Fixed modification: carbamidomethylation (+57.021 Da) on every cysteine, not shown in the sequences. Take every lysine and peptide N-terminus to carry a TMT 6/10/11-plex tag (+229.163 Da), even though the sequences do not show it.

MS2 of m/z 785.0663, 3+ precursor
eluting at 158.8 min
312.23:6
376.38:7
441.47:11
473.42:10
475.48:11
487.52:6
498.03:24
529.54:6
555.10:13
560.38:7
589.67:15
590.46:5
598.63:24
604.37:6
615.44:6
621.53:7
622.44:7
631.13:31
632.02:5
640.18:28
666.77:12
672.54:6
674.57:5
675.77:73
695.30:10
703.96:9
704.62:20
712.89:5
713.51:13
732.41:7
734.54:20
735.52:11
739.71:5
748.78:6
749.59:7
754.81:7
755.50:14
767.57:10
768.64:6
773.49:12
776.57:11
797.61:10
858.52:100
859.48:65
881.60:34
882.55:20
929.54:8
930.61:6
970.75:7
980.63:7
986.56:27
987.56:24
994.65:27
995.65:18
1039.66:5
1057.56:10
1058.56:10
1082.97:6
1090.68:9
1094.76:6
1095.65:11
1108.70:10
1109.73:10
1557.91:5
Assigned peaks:
ion	m/z
y2+ +HR	312.23
y4+ +YE	604.37
y6+ +GA	732.41
y8+ +S[Dehydrated]G	858.52
y9+ +A	929.54
y10+ +G	986.56
y11+ +A	1057.56
y11++	529.54
b3+ +YVE	621.53
b4+ +L	734.54
b5+ +F	881.60
b6+ +L	994.65
b6++	498.03
b7+ +N	1108.70
b7++	555.10
b8++ +S	598.63
b11++ +TAG	712.89
b12++ +A	748.78
y11-H2O+	1039.66
b10-H2O++	675.77
b11-H2O++	703.96
b12-H2O++	739.71
y3+ or b5++	441.47
b4+ 13C	735.52
y8+ 13C	859.48
b5+ 13C	882.55
y9+ 13C	930.61
b6+ 13C	995.65
Leading candidate: YVELFLNSTAGAS[Dehydrated]GGAYEHR
Match confidence: 70%
Runners-up: YVELFLNST[Dehydrated]AGASGGAYEHR (prob. 5%)
Localization is not certain.
Observed mass: 2352.177 Da

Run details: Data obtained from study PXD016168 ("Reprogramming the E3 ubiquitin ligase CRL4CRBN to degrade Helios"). Sample origin: Homo sapiens. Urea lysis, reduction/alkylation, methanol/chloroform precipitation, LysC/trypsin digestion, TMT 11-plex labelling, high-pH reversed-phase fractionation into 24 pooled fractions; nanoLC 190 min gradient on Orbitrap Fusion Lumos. Experimental condition: run type: fraction series; strain: Jurkat; material: cells; health: T-cell acute lymphoblastic leukemia cell line; time: 4 hours; tmt channels: vehicle (DMSO) x3, ALV1 1 µM, ALV2 1 µM; fraction: 19. Digest: trypsin. Instrument: Orbitrap Fusion Lumos; fragmentation: CID. Fragment masses are of low resolution, good to about 0.5 m/z.